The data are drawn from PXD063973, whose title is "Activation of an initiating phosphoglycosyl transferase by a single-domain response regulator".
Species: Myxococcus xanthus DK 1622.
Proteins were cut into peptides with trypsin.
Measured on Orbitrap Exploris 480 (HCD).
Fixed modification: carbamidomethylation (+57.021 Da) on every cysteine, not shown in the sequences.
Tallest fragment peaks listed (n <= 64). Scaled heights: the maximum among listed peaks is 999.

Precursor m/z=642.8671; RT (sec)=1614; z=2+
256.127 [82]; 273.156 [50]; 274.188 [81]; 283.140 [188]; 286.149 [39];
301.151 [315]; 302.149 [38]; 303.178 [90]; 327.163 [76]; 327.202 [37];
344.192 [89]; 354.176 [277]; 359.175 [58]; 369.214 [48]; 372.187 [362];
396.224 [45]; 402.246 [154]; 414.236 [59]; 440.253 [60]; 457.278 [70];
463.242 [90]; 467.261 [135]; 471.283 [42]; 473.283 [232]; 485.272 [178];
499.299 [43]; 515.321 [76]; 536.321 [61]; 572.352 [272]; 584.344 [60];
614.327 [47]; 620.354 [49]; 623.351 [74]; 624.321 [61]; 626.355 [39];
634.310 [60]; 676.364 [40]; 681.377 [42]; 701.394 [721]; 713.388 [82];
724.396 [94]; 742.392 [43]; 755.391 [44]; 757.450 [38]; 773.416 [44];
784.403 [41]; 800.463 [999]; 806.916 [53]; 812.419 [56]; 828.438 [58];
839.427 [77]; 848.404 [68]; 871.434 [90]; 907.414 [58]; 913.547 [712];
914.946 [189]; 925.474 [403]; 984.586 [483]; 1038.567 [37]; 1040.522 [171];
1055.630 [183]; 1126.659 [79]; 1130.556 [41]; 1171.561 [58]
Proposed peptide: SAAAALVEVAVQR (0.99)
Mods: none
Formula: C55H97N17O18
Theoretical neutral mass: 1283.7197 Da
Precursor mass error: -0.1 ppm
Cleavages seen: 10 of 12
Protein: Protein phosphatase/cyclic nucleotide-binding domain protein (MXAN_4398, Q1D452)
Interpreted peaks:
  273.16 a4
  283.14 b4-H2O
  286.15 y2-NH3
  301.15 b4
  303.18 y2
  327.20 internal AAAL
  344.19 a5
  354.18 b5-H2O
  372.19 b5
  402.25 y3
  457.28 y8^2
  467.26 b6-H2O
  473.28 y4
  485.27 b6
  572.35 y5
  584.34 b7
  701.39 y6
  713.39 b8
  800.46 y7
  913.55 y8
  984.59 y9
  1055.63 y10
  1126.66 y11